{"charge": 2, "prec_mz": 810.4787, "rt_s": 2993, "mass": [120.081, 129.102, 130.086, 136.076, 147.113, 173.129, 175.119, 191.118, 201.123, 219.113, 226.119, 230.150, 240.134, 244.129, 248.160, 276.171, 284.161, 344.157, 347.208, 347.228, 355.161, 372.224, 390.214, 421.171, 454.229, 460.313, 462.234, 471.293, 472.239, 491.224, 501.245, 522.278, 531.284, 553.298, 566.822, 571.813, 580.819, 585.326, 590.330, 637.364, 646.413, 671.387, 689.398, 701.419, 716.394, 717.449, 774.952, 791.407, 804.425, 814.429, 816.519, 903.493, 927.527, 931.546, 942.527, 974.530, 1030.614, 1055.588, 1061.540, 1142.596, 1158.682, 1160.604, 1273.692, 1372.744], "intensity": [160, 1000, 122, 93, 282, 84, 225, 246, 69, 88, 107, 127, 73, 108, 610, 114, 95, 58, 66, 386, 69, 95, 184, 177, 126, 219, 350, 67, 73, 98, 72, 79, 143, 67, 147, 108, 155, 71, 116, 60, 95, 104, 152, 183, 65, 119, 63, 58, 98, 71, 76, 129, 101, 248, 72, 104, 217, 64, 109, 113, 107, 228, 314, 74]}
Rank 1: AFKDKVDVASVIVTK [99%]
Elemental formula: C74H126N18O22; Calculated mass: 1618.9294 Da; Error: +8.3 ppm; Explained intensity: 67%; Backbone bonds with an ion: 14 of 14; Source protein: Signal recognition particle subunit SRP54 (SRP54, P61011); Position in protein: 235-249; Taxon: Homo sapiens
Peaks accounted for:
147.113: y1
248.160: y2
347.228: y3
460.313: y4
646.413: y6
717.449: y7
816.519: y8
931.546: y9
1030.614: y10
701.419: y13++
774.952: y14++
219.113: b2
347.208: b3
462.234: b4
590.330: b5
689.398: b6
804.425: b7
903.493: b8
974.530: b9
531.284: b10++
580.819: b11++
637.364: b12++
129.102: y1-H2O
130.086: y1-NH3
230.150: y2-H2O
671.387: b6-H2O
522.278: b10-H2O++
571.813: b11-H2O++
191.118: a2
173.129: int(VT-CO)
201.123: int(VT)
244.129: int(KD)
276.171: int(FK)
372.224: int(KDK)
471.293: int(KDKV)
120.081: imm F

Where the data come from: The sample was taken from Homo sapiens. Sample details: clinical group: histologically normal; time: fetal; material: liver; extract: basic reversed-phase peptide fractionation; method: basic reversed-phase fractionation, LTQ Orbitrap Elite; fraction: 32. Proteins were subjected to digestion with trypsin. Fragmentation used: HCD.